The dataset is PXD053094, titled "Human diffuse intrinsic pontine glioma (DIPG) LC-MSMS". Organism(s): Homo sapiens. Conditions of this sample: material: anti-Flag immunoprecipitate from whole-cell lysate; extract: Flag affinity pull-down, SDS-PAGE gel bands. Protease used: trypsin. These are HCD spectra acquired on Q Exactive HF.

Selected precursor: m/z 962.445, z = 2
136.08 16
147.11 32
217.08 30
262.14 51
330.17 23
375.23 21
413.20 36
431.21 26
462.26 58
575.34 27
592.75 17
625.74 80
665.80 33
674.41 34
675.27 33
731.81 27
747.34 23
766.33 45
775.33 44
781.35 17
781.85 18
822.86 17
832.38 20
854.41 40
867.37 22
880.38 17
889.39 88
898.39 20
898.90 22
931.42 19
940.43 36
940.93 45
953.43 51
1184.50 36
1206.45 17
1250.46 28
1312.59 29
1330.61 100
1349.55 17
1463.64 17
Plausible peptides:
  TDITYPAGFMDVISIDK with a calcium ion in place of two protons (+37.947 Da) (unlocalised) [90%]
Protein match: Small ribosomal subunit protein eS4, X isoform (RPS4X, P62701); Protein positions: 78-94; Measured neutral mass: 1922.875 Da
Fragment matches: 1330.61 -> y12 | 462.26 -> y4 | 262.14 -> y2 | 953.43 -> prec-H2O++ | 854.41 -> y15++ | 413.20 -> b4-H2O | 674.41 -> y6 | 665.80 -> y12++ | 147.11 -> y1 | 217.08 -> b2 | 1312.59 -> y12-H2O | 1250.46 -> b11 | 575.34 -> y5 | 431.21 -> b4 | 747.34 -> y13++ | 330.17 -> b3 | 375.23 -> y3 | 1349.55 -> b12 | 136.08 -> imm Y